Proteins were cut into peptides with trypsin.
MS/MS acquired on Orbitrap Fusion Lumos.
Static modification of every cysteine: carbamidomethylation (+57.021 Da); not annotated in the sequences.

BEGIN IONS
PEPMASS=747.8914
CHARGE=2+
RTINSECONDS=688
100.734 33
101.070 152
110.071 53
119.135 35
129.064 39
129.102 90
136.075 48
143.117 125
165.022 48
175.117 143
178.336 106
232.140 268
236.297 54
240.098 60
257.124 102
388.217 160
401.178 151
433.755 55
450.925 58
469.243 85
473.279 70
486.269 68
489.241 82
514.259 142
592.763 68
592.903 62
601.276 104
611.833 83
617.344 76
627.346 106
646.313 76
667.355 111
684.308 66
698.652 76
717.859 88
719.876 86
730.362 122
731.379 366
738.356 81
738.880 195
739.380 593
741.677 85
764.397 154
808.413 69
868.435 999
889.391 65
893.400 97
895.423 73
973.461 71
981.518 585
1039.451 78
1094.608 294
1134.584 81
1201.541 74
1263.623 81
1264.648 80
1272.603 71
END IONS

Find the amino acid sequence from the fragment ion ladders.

Neutral precursor mass: 1493.768 Da, from m/z 747.8914 at charge 2+.

The y series is read from the C-terminus and starts from water plus a proton (19.018):
y1 175.117: +156.099 = R
y2 232.140: +57.023 = G
y4 489.241: +257.101 = tentatively A + W, or C(+57.02) + P, or E + Q, order unknown
y5 617.344: +128.103 = K
y6 731.379: +114.035 = N
y7 868.435: +137.056 = H
y8 981.518: +113.083 = L/I
y9 1094.608: +113.090 = L/I
End of the y ladder to MH+: 400.17 = an open gap

b-ion ladder, read starting at the N-terminus, from a single proton (1.007):
b ion 401.178: +400.171 = an open gap
b ion 514.259: +113.081 = L/I
b ion 627.346: +113.087 = L/I
b ion 764.397: +137.051 = H
b ion 1134.584: +370.187 = an open gap
b ion 1263.623: +129.039 = E
Spacing between the final b ion and MH+ minus water: 213.14 = tentatively G + R, order unknown

From b 1134.584, y 489.241 and the neutral mass: 128.04 = Q

Sequence with mass gaps: {400.171}LLHNKQEGR. Each L may be isoleucine.

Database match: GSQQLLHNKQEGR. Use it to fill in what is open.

Gap 400.171 -> GSQQ (400.171)
Whole peptide: calculated 1493.770 Da, measured 1493.768.

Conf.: very high, 99%
Fragment assignments:
175.117: y1+
232.140: y2+
489.241: y4+
617.344: y5+
731.379: y6+
868.435: y7+
981.518: y8+
1094.608: y9+
611.833: y10++
401.178: b4+
514.259: b5+
627.346: b6+
764.397: b7+
1134.584: b10+
1263.623: b11+
667.355: y11-NH3++
486.269: a5+
738.880: prec-H2O++
739.380: prec-NH3++
257.124: internal QQ
101.070: imm. Q
110.071: imm. H